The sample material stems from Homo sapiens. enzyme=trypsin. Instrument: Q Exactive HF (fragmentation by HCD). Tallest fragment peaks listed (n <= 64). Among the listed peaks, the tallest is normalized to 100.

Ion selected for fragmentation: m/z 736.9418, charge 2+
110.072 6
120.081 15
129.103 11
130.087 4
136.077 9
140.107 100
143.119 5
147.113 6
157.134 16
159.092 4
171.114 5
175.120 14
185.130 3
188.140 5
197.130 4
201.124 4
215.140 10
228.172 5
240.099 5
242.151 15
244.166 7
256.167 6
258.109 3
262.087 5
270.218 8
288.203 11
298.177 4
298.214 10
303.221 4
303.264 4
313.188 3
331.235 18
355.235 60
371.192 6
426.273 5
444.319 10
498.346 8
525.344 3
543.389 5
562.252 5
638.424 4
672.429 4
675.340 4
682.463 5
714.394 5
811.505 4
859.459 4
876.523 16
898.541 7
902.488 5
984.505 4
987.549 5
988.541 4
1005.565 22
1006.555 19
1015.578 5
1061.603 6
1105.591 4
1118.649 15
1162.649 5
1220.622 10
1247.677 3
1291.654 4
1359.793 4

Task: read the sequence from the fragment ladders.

The precursor has m/z 736.9418 and charge 2+, which gives a neutral mass of 1471.869 Da.

Series: y; read from: C-terminus; start: water plus a proton (19.018):
y1 147.113: +128.095 = K
y(n) 331.235: +184.122 = a gap consistent with A + L/I
y(n) 444.319: +113.084 = L/I
y(n) 543.389: +99.070 = V
y(n) 672.429: +129.040 = E
y(n) 876.523: +204.094 = a gap consistent with F + G
y(n) 1005.565: +129.042 = E
y(n) 1118.649: +113.084 = L/I
y(n) 1359.793: +241.144 = a gap consistent with L/I + Q
From the last y ion up to MH+: 113.08 = L/I

The b-ion series, read from the N-terminus, with a start of 1.007 (one proton):
b2 171.114: +170.107 = a gap consistent with A + V, or G + L/I
b(n) 355.235: +184.121 = a gap consistent with A + L/I

Joining the ladders at b 171.114 and y 1359.793: 57.02 = G

Partial sequence: LG(184.121 Da)LE(204.094 Da)EVL(184.122 Da)K. I and L are not distinguished.

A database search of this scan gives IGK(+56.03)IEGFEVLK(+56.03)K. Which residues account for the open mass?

184.121: K(+56.03), 184.121 by calculation
204.094: GF, 204.090 by calculation
184.122: K(+56.03), 184.121 by calculation
The peptide's calculated mass is 1471.865 Da.

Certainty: probable
Peak identities:
* 120.081 = immonium F
* 129.103 = y1-H2O
* 130.087 = y1-NH3
* 143.119 = a2
* 147.113 = y1
* 171.114 = b2
* 331.235 = y2
* 355.235 = b3
* 444.319 = y3
* 543.389 = y4
* 672.429 = y5
* 876.523 = y7
* 987.549 = y8-H2O
* 988.541 = y8-NH3
* 1005.565 = y8
* 1118.649 = y9
* 1359.793 = y11